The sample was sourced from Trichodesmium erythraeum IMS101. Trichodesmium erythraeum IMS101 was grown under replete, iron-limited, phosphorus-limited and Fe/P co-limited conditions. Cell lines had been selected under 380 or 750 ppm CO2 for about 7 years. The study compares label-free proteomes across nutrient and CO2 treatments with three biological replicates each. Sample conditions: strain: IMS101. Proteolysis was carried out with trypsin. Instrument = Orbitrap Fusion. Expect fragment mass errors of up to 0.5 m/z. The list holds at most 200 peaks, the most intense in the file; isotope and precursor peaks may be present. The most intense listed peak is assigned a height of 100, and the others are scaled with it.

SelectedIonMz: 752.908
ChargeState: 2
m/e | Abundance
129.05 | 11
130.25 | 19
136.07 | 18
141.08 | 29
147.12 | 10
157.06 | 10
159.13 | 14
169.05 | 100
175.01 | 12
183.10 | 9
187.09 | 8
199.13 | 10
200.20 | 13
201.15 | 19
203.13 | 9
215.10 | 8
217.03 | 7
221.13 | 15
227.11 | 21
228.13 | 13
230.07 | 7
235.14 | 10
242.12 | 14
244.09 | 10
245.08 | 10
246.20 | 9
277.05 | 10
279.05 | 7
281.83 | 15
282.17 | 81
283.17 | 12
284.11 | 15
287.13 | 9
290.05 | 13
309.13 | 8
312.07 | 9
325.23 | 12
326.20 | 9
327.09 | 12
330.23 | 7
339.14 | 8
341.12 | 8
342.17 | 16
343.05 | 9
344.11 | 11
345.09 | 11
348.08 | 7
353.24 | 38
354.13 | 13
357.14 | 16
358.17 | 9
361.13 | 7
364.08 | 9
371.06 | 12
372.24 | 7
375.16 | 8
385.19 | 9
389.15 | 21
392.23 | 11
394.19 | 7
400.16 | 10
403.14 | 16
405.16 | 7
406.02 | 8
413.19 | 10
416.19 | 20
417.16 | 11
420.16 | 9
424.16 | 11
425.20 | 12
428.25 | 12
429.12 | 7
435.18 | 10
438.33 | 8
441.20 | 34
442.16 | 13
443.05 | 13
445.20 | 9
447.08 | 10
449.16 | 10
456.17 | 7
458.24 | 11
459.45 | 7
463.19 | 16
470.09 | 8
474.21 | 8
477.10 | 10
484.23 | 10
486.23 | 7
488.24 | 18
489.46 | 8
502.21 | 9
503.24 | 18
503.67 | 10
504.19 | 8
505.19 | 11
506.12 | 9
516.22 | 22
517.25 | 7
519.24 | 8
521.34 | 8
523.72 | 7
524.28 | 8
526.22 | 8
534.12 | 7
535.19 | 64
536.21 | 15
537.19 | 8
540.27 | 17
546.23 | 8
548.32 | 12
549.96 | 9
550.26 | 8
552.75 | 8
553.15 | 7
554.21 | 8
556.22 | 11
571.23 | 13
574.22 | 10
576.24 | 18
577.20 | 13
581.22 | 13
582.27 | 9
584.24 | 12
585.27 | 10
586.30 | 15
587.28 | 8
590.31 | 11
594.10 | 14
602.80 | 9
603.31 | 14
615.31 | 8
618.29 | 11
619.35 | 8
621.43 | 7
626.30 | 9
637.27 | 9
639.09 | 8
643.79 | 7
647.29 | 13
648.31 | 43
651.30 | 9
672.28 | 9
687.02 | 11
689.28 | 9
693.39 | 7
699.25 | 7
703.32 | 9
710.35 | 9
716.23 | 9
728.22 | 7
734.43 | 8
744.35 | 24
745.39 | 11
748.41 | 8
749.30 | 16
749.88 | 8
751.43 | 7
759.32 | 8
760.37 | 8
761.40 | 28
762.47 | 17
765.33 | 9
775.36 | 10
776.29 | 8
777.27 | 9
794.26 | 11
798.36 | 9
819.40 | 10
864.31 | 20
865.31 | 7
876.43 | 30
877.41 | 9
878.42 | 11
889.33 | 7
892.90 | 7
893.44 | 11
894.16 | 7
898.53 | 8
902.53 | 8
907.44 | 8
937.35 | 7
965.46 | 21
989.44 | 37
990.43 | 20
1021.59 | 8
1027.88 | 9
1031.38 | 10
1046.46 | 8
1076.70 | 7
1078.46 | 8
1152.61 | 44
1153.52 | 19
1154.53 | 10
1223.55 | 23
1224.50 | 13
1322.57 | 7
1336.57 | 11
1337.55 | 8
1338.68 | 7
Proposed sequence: PALAYLDIIC(cam)EVK (prob. 0.99)
Mods: carbamidomethylation on C10 | Elemental formula: C69H113N15O20S | Matched intensity: 29% | Backbone bonds with an ion: 10 of 12 | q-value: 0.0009 | Protein: Delta-aminolevulinic acid dehydratase (Tery_4608, Q10VZ2) | Residues: 259-271 | Neutral mass: 1503.801 Da | Residues whose order the peaks leave open: P1-A2, E11-V12
Fragment assignments:
m/z 147.12: y1
m/z 375.16: y3
m/z 535.19: y4
m/z 648.31: y5
m/z 761.40: y6
m/z 876.43: y7
m/z 989.44: y8
m/z 1152.61: y9
m/z 1223.55: y10
m/z 169.05: b2
m/z 282.17: b3
m/z 353.24: b4
m/z 516.22: b5
m/z 129.05: y1-H2O
m/z 357.14: y3-H2O
m/z 141.08: a2
m/z 325.23: a4
m/z 488.24: a5
m/z 136.07: imm(Y)
m/z 354.13: b4 13C
m/z 536.21: y4 13C
m/z 762.47: y6 13C
m/z 877.41: y7 13C
m/z 990.43: y8 13C
m/z 1153.52: y9 13C
m/z 1224.50: y10 13C